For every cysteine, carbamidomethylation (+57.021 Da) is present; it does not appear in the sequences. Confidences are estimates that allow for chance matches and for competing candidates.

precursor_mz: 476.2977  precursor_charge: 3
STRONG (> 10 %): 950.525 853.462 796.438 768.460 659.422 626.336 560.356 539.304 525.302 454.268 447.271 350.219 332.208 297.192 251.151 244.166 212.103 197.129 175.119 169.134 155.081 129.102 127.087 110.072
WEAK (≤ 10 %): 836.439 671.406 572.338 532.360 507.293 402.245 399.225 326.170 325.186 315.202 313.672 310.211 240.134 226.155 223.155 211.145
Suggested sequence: HLVPIVPVEKAPK
Match confidence: very strong, 99%
Modifications: none | Chemical formula: C68H115N17O16 | Monoisotopic mass: 1425.8708 Da | Precursor error: +0.3 ppm | Protein's organism: Nitrososphaera viennensis | Residues whose order the peaks leave open: H1-L2, E9-K10, P12-K13
Assigned peaks: 110.072 H immonium; 129.102 y1-H2O; 169.134 internal VP-CO; 197.129 internal VP; 211.145 internal PI; 223.155 a2; 226.155 y2-H2O; 244.166 y2; 251.151 b2; 297.192 y3-H2O; 310.211 internal LVP; 315.202 y3; 326.170 internal PVE; 332.208 b3-H2O; 350.219 b3; 447.271 b4; 454.268 internal PVEK; 525.302 internal PVEKA; 532.360 a5; 560.356 b5; 572.338 y5; 659.422 b6; 671.406 y6; 768.460 y7

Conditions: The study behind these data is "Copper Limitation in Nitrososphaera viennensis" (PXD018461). Organism(s): Nitrososphaera viennensis EN76. Conditions of this sample: strain: EN76; material: cells; treatment: copper limitation (TETA chelator); time: 13 days; extract: TRIzol protein extract. The protease used was trypsin. Source instrument: Q Exactive Plus. Fragments with a clear isotope pattern were recalculated as singly charged ions.